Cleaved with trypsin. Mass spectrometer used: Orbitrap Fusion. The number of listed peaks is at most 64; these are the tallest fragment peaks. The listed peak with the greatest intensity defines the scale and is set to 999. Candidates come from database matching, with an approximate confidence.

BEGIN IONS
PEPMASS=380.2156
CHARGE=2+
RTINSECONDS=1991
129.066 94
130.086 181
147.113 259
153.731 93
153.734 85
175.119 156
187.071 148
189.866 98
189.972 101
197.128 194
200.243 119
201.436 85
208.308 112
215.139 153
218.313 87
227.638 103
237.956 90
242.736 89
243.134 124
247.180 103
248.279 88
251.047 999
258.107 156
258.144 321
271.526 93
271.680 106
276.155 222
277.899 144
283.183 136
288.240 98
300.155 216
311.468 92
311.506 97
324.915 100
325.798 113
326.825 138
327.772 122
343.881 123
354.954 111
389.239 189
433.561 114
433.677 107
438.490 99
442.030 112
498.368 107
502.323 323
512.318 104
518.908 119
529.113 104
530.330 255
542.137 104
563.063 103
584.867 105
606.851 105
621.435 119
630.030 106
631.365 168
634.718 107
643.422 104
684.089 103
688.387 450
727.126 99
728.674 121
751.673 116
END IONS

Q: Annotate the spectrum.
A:
m/z 147.113: y1+ +K
m/z 276.155: y2+ +E
m/z 389.239: y3+ +L
m/z 502.323: y4+ +L
m/z 631.365: y5+ +E
m/z 688.387: y6+ +G
m/z 129.066: b2+ +AG
m/z 258.107: b3+ +E
m/z 130.086: y1-NH3+
m/z 258.144: y2-H2O+
m/z 300.155: int(GEL)

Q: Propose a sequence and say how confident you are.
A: AGELLEK
Posterior probability: 0.98
Next best: nothing close

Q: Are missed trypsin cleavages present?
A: None were missed.

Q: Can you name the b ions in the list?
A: b2 and b3.

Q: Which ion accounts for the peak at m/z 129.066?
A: m/z: 129.066 | Ion: b2+ | Description: the first 2 residues (AG), charge 1+